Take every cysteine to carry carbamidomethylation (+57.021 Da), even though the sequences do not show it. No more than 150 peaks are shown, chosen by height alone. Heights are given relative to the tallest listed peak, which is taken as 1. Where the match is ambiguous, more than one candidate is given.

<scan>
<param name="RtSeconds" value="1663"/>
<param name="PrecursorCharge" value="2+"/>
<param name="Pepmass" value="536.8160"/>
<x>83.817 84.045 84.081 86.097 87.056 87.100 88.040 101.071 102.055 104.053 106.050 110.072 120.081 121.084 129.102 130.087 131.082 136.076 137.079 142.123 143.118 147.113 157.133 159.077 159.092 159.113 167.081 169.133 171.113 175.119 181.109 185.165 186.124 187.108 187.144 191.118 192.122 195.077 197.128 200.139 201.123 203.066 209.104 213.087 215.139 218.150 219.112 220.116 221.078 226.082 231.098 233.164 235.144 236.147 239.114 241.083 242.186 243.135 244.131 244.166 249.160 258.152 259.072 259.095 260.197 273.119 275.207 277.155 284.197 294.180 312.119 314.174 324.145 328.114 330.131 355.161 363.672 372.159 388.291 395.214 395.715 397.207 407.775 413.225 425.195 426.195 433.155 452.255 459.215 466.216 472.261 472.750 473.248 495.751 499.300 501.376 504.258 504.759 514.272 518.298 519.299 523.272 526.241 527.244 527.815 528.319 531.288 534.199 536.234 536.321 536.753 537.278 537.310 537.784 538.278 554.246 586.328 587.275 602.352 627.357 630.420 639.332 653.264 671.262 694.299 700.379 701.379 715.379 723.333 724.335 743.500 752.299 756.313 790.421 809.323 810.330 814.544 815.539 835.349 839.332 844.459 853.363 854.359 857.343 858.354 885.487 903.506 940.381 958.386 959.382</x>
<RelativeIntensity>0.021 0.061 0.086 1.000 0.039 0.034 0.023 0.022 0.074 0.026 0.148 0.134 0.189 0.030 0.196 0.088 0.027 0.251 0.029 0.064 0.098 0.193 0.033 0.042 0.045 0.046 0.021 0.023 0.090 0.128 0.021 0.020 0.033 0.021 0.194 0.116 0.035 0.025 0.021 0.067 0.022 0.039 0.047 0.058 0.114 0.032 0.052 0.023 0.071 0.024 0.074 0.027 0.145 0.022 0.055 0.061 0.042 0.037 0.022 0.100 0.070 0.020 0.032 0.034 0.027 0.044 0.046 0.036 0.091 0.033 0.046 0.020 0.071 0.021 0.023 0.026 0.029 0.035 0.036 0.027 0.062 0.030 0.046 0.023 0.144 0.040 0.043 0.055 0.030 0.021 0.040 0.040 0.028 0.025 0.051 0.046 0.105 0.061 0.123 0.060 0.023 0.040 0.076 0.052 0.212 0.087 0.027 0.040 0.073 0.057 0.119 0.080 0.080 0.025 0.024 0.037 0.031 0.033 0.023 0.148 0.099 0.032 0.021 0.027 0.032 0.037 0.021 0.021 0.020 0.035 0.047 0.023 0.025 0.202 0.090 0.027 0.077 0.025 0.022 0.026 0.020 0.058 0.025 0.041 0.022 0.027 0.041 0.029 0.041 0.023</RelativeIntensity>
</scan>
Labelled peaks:
imm(E-H2O) 84.045
imm(K-NH3) 84.081
imm(L/I) 86.097
imm(L/I) iso1 87.100
a(1)+ 102.055
y(1)-H2O+ 129.102
y(1)-NH3+ 130.087
y(1)+ 147.113
a(2)+ 231.098
b(2)-H2O+ 241.083
b(2)+ 259.095
y(2)+ 275.207
b(3)-H2O+ 312.119
b(3)+ 330.131
y(3)+ 388.291
y(7)++ 407.775
b(4)-H2O+ 425.195
b(4)-H2O+ iso1 426.195
y(4)+ 501.376
p-H2O++ 527.815
p-H2O++ iso1 528.319
b(5)-H2O+ 554.246
y(5)+ 630.420
y(6)+ 743.500
y(7)+ 814.544
Proposed peptide: EEALELLKK
Match probability: 99%
Error: -0.1 ppm
Bond coverage: 7 of 8
From protein: Mitochondrial enolase superfamily member 1 (PSYICH_LOCUS1405, A0A9P0G2T3)
Location: 262-270
Measured neutral mass: 1071.617 Da
Residues whose order the peaks leave open: none
Likely interfering peptide: ITWHTPDDS, 2+, precursor 536.24. Ions: y(1)+ 106.050, b(2)+ 215.139, y(2)+ 221.078, y(4)+ 433.155, b(4)+ 538.278, y(6)+ 671.262, y(7)+ 857.343, y(8)+ 958.386

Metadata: Sample: Psylliodes chrysocephalus. Experimental condition: material: whole body, adult females (pool of 4). enzyme=trypsin. The fragmentation method was HCD, and the measurements were made on Q Exactive.